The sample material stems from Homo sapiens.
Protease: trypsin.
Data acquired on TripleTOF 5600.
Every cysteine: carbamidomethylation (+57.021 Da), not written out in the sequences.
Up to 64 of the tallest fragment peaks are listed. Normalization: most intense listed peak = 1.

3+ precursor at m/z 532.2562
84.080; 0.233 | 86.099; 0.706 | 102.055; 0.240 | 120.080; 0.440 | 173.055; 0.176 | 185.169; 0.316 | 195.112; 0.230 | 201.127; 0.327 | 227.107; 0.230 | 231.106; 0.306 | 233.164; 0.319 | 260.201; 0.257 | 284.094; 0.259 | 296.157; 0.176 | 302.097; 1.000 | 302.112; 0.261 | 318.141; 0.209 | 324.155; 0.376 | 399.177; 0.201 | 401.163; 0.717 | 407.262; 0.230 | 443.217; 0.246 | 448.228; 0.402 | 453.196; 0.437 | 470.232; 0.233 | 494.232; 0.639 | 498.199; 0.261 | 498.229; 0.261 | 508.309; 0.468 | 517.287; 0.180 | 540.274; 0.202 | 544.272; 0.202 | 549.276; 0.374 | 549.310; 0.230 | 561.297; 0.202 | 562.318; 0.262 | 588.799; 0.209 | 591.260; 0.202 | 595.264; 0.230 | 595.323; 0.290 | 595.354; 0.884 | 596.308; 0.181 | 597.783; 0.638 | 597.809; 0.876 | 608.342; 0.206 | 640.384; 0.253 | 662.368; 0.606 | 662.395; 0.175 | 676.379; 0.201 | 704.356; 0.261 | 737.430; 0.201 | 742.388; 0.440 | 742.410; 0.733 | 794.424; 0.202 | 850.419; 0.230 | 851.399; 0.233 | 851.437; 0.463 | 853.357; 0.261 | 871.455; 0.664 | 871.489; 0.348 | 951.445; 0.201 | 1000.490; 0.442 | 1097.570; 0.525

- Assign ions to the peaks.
  302.097 b3+
595.354 y5+
597.809 y10++
742.410 y6+
401.163 b4+
871.455 y7+
1097.570 y9+
508.309 y4+
1000.490 y8+
120.080 immonium F
453.196 int. PPEE
324.155 int. PPE
549.276 y9++
498.229 b5+
853.357 b8+
260.201 y2+
102.055 immonium E
84.080 immonium K-NH3
195.112 int. PP
407.262 y3+
595.264 b6+
588.799 y10-H2O++
540.274 y9-H2O++
173.055 b2+

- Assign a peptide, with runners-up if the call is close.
  DGEVPPEEFSTFIK
Confidence in the match: high, 99%
Alternatives: n/a

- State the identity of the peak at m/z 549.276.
  The signal at m/z 549.276 is annotated y9++: the last 9 residues (PEEFSTFIK), charge 2+.

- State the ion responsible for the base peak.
  Ion b3+ is the peak at m/z 302.097: the first 3 residues (DGE), charge 1+.